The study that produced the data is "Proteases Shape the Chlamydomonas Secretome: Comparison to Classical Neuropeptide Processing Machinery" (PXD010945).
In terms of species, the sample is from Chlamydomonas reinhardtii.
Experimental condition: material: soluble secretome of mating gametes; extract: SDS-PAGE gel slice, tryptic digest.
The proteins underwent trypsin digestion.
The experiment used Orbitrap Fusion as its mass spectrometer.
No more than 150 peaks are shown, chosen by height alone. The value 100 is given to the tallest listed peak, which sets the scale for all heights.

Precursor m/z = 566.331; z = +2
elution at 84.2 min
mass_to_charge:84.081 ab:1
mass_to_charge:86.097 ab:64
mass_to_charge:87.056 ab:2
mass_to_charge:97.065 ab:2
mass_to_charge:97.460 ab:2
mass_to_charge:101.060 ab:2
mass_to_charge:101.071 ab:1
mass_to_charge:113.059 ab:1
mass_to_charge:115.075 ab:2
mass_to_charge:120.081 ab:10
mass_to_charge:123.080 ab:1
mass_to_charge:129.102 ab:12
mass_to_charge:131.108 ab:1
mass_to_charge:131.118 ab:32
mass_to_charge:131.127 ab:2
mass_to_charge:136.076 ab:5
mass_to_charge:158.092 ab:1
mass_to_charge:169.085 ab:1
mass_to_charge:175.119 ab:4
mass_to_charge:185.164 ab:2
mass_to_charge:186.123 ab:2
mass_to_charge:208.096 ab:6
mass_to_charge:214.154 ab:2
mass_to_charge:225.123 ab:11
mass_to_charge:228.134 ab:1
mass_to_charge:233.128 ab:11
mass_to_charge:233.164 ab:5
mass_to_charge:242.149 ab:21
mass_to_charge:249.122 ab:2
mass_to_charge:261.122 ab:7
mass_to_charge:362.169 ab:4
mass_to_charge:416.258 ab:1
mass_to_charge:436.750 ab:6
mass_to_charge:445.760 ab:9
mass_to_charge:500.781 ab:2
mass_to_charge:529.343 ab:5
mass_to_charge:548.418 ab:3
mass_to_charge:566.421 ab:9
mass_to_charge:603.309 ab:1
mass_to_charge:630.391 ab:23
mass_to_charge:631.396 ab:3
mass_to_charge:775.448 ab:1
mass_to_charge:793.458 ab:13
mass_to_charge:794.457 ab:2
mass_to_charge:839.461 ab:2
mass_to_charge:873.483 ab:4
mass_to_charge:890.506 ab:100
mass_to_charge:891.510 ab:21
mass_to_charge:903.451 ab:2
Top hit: LQPYTLQLR
Estimated probability: 0.99
Mods: none; Formula: C52H86N14O14; Monoisotopic mass: 1130.6448 Da; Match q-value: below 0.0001; Measured neutral mass: 1130.647 Da
Annotated peaks: 86.10 imm(L/I), 101.07 imm(Q), 136.08 imm(Y), 158.09 y1-17, 175.12 y1, 214.15 a2, 225.12 b2-17, 233.13 int. PY-28, 242.15 b2, 261.12 int. PY, 362.17 int. PYT, 416.26 y3, 436.75 y7-18^2+, 445.76 y7^2+, 500.78 y8-18^2+, 529.34 y4, 603.31 b5, 630.39 y5, 631.40 y5 isotope, 775.45 y6-18, 793.46 y6, 794.46 y6 isotope, 873.48 y7-17, 890.51 y7, 891.51 y7 isotope